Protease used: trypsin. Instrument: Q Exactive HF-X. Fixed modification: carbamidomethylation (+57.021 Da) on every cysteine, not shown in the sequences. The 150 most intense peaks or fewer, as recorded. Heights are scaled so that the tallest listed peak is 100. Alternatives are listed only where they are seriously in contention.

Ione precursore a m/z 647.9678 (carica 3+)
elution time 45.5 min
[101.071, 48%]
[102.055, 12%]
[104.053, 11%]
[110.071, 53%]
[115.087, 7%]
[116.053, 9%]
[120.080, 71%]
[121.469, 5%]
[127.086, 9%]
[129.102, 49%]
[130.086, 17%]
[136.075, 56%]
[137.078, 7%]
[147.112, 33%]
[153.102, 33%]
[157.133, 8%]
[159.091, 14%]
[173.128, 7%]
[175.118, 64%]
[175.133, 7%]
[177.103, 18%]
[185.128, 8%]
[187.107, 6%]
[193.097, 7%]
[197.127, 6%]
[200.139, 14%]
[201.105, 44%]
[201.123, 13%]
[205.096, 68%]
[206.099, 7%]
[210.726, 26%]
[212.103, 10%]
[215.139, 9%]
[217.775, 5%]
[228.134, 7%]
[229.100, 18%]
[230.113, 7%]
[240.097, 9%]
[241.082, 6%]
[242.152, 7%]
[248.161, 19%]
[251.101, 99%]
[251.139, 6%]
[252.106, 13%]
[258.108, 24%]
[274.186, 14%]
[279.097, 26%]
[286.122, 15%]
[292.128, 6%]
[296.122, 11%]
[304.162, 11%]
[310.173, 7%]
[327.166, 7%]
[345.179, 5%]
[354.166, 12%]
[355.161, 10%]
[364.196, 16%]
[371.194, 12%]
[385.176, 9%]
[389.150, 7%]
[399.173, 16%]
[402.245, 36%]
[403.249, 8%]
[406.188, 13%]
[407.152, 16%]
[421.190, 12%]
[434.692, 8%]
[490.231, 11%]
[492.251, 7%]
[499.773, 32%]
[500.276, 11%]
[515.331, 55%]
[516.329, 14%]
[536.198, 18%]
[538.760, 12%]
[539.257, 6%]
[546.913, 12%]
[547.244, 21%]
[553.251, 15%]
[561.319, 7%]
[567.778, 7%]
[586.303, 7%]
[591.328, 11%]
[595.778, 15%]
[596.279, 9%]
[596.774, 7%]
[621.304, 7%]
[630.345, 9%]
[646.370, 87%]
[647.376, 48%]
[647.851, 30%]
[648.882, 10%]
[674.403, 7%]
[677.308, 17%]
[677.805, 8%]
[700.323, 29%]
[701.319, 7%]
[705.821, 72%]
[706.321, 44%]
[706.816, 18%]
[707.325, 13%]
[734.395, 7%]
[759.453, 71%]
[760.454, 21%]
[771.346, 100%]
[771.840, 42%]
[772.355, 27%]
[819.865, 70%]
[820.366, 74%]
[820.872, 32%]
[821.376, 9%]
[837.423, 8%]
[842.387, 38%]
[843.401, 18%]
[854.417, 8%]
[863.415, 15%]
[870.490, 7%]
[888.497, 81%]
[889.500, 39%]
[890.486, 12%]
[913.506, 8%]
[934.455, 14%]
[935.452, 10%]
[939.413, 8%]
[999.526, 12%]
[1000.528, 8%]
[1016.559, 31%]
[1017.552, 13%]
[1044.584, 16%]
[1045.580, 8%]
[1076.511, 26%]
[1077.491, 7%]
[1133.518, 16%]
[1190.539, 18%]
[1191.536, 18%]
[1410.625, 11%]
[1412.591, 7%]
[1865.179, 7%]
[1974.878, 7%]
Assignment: FGVPMGYGGPHAAFFACR
Reliability: confident, 99%
Modifications: only the fixed ones | Molecular formula: C90H124N24O21S2 | Theoretical neutral mass: 1940.8814 Da | Matched intensity: 40% | Bond coverage: 14 of 17 | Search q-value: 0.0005 | Order not fixed by the main ion series: F1-G2, P4-M5, A16-C17
Peak labels: immonium M 104.053 | immonium H 110.071 | immonium F 120.080 | immonium Y 136.075 | immonium Y isotope 137.078 | y(1) 175.118 | a(2) 177.103 | b(2) 205.096 | b(2) isotope 206.099 | int. GGP 212.103 | int. PMG 286.122 | b(3) 304.162 | y(3) 406.188 | y(8)++ 490.231 | y(9)++ 538.760 | y(9)++ isotope 539.257 | y(15)+++ 546.913 | y(15)+++ isotope 547.244 | y(4) 553.251 | y(11)++ 595.778 | y(11)++ isotope 596.279 | y(12)++ 677.308 | y(12)++ isotope 677.805 | y(5) 700.323 | y(13)++ 705.821 | y(13)++ isotope 706.321 | y(13)++ 2nd isotope 706.816 | y(6) 771.346 | y(6) isotope 772.355 | y(15)++ 819.865 | y(15)++ isotope 820.366 | y(15)++ 2nd isotope 820.872 | y(15)++ 3rd isotope 821.376 | y(7) 842.387 | y(9) 1076.511 | y(10) 1133.518 | y(11) 1190.539 | y(11) isotope 1191.536 | y(13) 1410.625